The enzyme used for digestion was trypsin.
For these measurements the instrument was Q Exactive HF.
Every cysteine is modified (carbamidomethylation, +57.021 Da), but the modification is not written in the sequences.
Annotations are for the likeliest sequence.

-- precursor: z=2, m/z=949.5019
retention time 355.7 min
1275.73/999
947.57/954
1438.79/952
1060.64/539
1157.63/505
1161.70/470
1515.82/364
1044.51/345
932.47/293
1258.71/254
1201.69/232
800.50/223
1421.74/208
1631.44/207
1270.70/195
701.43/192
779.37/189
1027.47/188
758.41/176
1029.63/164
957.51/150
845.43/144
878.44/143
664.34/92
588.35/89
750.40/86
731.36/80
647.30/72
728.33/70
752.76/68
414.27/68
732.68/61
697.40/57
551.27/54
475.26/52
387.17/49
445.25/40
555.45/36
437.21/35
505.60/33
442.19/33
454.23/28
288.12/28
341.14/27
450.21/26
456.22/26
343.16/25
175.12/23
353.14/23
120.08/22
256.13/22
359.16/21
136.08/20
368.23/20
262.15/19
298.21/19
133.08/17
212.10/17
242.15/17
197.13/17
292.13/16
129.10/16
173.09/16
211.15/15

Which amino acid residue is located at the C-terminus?
Arginine (R)

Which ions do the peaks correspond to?
immonium F 120.08; immonium Y 136.08; b2 173.09; y1 175.12; b3-H2O 256.13; int ATD 288.12; b5-H2O 442.19; y5 475.26; y6 588.35; y7 701.43; y8 800.50; y9 947.57; y10 1060.64; y11 1161.70; y12-NH3 1258.71; y12 1275.73

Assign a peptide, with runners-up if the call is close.
TATDAYNTLFVLLSAAAR, probability 90%

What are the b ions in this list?
b2.

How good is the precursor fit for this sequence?
Calculated m/z: 949.5045; error: -2.8 ppm.

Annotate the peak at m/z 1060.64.
That peak, m/z 1060.64, is y10: the last 10 residues (LFVLLSAAAR), charge 1+.